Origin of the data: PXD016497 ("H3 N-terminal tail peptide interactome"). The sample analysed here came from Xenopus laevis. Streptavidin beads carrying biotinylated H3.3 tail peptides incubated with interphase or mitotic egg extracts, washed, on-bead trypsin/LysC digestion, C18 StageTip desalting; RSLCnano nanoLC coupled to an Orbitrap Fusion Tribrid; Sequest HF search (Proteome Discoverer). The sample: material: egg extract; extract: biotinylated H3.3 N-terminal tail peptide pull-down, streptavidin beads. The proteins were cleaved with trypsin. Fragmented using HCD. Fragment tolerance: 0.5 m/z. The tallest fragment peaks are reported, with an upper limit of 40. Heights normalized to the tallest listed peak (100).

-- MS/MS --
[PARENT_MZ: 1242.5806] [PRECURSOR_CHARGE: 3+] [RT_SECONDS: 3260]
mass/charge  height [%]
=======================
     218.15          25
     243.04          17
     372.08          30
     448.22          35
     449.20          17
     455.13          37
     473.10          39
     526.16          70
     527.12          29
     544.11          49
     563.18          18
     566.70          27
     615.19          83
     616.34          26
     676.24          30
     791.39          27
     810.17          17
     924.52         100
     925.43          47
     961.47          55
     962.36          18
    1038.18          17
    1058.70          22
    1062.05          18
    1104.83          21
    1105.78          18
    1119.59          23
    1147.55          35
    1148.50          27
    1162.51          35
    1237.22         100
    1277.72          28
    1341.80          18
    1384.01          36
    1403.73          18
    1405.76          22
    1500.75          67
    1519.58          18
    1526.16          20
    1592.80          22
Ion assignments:
y(2): 218.15
b(2): 243.04
b(3): 372.08
y(4): 448.22
b(4)-H2O: 455.13
b(4): 473.10
b(5)-H2O: 526.16
b(5)-H2O 13C: 527.12
b(5): 544.11
y(5): 563.18
b(6): 615.19
b(6) 13C: 616.34
y(6): 676.24
y(7): 791.39
b(15)²⁺: 810.17
y(18)²⁺: 924.52
y(9): 961.47
y(9) 13C: 962.36
y(30)³⁺: 1038.18
y(22)²⁺: 1104.83
y(11): 1147.55
y(11) 13C: 1148.50
y(23)²⁺: 1162.51
b(13): 1403.73
y(27)²⁺: 1405.76
b(30)²⁺: 1526.16
Candidate: (ac)-AEETAALSTEKTEDTSTAPSTSAEKADGIDIDTEAK
Reliability: fairly high, 90%
PTMs: acetylation on the N-terminus
Elemental formula: C152H249N39O69
Calculated mass: 3724.7174 Da
Mass error: +0.7 ppm
Cleavages seen: 17 of 35
Observed mass: 3724.720 Da
Residues whose order the peaks leave open: A1-E2, L7-T9, E10-E13, S16-A18, P19-K25, A26-D27, G28-I29, T33-E34, A35-K36